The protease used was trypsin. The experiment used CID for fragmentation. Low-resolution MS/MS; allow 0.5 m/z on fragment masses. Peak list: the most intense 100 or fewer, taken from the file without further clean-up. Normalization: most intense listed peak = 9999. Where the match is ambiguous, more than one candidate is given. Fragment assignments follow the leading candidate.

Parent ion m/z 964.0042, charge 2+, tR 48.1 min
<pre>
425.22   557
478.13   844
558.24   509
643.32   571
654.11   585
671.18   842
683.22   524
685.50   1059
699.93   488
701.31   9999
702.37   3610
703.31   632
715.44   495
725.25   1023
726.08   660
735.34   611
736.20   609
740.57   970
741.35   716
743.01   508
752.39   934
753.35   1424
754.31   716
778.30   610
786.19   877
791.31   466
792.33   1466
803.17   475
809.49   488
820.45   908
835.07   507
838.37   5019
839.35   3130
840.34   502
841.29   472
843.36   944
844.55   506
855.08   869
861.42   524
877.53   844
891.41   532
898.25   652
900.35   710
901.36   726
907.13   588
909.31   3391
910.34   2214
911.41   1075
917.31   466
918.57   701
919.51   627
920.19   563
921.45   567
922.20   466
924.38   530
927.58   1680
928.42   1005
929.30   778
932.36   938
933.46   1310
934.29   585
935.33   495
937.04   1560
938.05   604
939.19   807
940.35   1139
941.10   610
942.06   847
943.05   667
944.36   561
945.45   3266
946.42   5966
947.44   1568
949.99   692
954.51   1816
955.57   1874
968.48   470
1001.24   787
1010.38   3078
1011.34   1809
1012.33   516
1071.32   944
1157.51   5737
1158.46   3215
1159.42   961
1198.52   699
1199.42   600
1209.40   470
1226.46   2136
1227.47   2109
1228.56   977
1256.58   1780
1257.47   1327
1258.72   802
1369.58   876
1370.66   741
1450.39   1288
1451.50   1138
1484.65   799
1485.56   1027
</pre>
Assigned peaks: 701.31 y6; 838.37 y7 +H; 909.31 y8 +A; 1010.38 y9 +T; 1157.51 y10 +F; 1256.58 y11 +V; 1369.58 y12 +L; 685.50 y12^2; 1484.65 y13 +D; 792.33 y14^2 +V; 843.36 y15^2 +T; 558.24 b5; 671.18 b6 +L; 917.31 b8 +VF; 1226.46 b11 +TAH; 683.22 y6-H2O; 891.41 y8-H2O; 425.22 b4-H2O; 752.39 b7-H2O; 753.35 b7-NH3; 900.35 b8-NH3; 643.32 a6; 1198.52 a11; 820.45 b15^2 or y7-H2O; 702.37 y6+i; 754.31 b7-NH3+i; 839.35 y7+i; 910.34 y8+i; 1011.34 y9+i; 1158.46 y10+i; 1257.47 y11+i; 1370.66 y12+i
Top hit: NQTVDLVFTAHPTQSIR (confident, 99%)
Molecular formula: C84H135N25O27
Calculated monoisotopic mass: 1925.9959 Da
Matched intensity: 50%
Bond coverage: 10 of 16
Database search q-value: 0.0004